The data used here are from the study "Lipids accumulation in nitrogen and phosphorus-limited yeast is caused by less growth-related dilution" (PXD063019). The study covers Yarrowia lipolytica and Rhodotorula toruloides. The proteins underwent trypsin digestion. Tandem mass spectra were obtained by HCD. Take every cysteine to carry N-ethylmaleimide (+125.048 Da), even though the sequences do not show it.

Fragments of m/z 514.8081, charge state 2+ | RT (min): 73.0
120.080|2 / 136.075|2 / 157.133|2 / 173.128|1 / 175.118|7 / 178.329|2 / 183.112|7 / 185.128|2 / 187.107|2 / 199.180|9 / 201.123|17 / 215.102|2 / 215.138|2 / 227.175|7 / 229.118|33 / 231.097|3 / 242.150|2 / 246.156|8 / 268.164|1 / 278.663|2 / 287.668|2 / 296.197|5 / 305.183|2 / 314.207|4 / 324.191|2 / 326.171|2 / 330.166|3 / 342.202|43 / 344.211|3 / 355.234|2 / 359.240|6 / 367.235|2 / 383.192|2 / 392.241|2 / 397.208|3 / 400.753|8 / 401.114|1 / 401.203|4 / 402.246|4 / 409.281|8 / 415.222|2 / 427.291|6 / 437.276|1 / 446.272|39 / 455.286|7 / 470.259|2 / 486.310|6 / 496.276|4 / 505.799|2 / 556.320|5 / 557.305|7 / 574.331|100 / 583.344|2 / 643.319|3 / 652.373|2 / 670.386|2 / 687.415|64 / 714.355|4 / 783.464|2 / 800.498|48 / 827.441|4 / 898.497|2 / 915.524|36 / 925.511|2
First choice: LDLLQSLAR - high, 99%
Modifications: none
Error: -0.9 ppm
Explained intensity: 84%
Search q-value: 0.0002
Protein match: Salivary gland secretion 1 (FGENESH: predicted gene_14.135, A0A0K3CM42)
Protein's organism: Rhodotorula toruloides
Fragment assignments: 157.133 -> LA-CO internal, 175.118 -> y1, 185.128 -> LA internal, 199.180 -> LL-CO internal, 201.123 -> a2, 227.175 -> LL internal, 229.118 -> b2, 242.150 -> LQ internal, 246.156 -> y2, 278.663 -> y5-H2O 2+, 287.668 -> y5 2+, 314.207 -> a3, 324.191 -> b3-H2O, 342.202 -> b3, 344.211 -> y6 2+, 355.234 -> LLQ internal, 359.240 -> y3, 392.241 -> y7-NH3 2+, 400.753 -> y7 2+, 427.291 -> a4, 437.276 -> b4-H2O, 446.272 -> y4, 455.286 -> b4, 470.259 -> DLLQ internal, 505.799 -> precursor-H2O 2+, 556.320 -> y5-H2O, 557.305 -> y5-NH3, 574.331 -> y5, 583.344 -> b5, 687.415 -> y6, 783.464 -> b7, 800.498 -> y7, 898.497 -> y8-NH3, 915.524 -> y8